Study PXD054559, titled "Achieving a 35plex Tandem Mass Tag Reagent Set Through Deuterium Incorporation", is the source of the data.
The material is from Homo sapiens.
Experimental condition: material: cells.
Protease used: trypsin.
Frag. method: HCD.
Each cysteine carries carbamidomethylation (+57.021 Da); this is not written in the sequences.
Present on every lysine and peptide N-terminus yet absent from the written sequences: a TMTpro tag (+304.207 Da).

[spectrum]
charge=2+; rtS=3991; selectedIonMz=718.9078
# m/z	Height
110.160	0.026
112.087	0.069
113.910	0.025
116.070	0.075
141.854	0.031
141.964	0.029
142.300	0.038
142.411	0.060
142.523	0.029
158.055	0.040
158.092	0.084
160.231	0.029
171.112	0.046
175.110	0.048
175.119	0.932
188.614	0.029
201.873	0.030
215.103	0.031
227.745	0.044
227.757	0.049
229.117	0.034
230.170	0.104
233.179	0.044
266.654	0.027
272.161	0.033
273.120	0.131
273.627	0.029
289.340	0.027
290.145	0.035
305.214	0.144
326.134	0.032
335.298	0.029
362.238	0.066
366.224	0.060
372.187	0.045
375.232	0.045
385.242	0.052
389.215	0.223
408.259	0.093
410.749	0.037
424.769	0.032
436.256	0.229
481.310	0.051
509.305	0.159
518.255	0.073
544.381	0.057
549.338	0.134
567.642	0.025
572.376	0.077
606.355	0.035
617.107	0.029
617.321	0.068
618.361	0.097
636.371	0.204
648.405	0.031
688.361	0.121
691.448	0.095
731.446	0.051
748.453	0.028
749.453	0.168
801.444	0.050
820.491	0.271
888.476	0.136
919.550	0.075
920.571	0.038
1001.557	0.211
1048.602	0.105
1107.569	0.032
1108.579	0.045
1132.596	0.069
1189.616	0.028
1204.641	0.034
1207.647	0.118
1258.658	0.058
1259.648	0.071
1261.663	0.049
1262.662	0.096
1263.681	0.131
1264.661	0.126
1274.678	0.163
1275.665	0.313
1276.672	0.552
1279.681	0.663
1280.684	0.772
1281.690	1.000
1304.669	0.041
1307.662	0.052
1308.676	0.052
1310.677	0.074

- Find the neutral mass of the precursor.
  (m/z − 1.00728) × 2 = 1435.801 Da.

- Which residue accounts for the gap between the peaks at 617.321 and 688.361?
  Here the gap is 71.040, a match for alanine (A) with its residue mass of 71.037.

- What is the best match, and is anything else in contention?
  MLSIAVEVDR (0.99)

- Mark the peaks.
  112.087 imm R-NH3, 158.092 y1-NH3, 175.119 y1, 272.161 internal SIA, 273.120 y2-NH3, 290.145 y2, 305.214 tag ion, 372.187 y3-NH3, 385.242 internal LSIA, 389.215 y3, 408.259 a1, 436.256 b1, 518.255 y4, 549.338 b2, 617.321 y5, 618.361 b3-H2O, 636.371 b3, 688.361 y6, 731.446 b4-H2O, 749.453 b4, 801.444 y7, 820.491 b5, 888.476 y8, 919.550 b6, 1001.557 y9, 1048.602 b7

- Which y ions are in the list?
  y1, y2, y3, y4, y5, y6, y7, y8 and y9.

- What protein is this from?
  SUMO-interacting motif-containing protein 1 (SIMC1, Q8NDZ2), residues 670 to 679.